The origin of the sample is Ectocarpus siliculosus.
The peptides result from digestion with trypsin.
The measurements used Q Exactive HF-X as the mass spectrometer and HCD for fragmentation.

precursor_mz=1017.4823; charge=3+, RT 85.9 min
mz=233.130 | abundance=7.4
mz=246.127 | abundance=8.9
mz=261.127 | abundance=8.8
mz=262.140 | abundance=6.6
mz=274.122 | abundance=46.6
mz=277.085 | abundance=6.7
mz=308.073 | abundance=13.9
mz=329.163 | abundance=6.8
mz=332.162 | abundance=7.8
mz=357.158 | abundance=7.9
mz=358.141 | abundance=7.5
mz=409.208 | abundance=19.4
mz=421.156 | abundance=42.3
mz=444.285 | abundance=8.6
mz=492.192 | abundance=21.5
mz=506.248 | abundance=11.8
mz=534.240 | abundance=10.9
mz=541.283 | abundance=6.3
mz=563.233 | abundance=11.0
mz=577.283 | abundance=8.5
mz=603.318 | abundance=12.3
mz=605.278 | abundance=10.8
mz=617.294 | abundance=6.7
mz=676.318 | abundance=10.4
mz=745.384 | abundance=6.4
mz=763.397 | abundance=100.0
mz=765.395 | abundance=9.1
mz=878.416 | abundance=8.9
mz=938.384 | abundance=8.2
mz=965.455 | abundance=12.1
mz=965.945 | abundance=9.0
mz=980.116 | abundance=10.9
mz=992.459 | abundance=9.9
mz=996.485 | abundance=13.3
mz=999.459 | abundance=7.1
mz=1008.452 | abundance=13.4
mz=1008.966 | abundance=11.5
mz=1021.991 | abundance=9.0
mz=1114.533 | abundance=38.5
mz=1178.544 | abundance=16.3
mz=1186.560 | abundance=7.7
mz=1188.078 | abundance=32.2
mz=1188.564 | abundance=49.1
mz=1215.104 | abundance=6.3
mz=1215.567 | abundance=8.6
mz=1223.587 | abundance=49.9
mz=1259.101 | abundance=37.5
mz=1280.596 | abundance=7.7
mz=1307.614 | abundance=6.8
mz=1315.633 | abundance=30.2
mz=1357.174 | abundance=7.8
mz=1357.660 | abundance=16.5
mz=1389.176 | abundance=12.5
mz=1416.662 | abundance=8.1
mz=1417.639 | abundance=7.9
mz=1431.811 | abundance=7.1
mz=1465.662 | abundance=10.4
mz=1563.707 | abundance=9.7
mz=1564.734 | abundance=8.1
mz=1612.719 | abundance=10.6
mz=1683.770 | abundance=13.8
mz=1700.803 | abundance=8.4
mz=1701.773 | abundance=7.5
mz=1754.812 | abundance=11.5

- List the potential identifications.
  IC[+57.0215]M[+15.9949]LAAFGQITQHFTHWNDPSGIFDK
Probability: 0.99
Other contenders: none found

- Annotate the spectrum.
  [(763.397, "y7"), (1223.587, "y21^2"), (274.122, "b2"), (421.156, "b3"), (1114.533, "y19^2"), (1259.101, "y22^2"), (1188.078, "y20^2"), (1315.633, "y11"), (492.192, "internal-C[+57.0215]M[+15.9949]LA"), (409.208, "y3"), (1178.544, "y10"), (308.073, "internal-C[+57.0215]M[+15.9949]"), (1683.770, "y14-NH3"), (1008.452, "b9"), (1389.176, "y24^2"), (965.455, "y16^2"), (506.248, "a4"), (534.240, "b4"), (605.278, "b5"), (676.318, "b6"), (992.459, "y9"), (1563.707, "y13"), (1021.991, "y17^2"), (878.416, "y8"), (246.127, "a2"), (261.127, "internal-M[+15.9949]L"), (577.283, "a5"), (1700.803, "y14"), (1416.662, "y12"), (357.158, "b3-CH4SO"), (332.162, "internal-M[+15.9949]LA"), (233.130, "internal-M[+15.9949]L-CO"), (617.294, "internal-PSGIFD"), (262.140, "y2"), (745.384, "y7-H2O"), (541.283, "b5-CH4SO")]

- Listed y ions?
  y2, y3, y7, y8, y9, y10, y11, y12, y13, y14, y16, y17, y19, y20, y21, y22 and y24.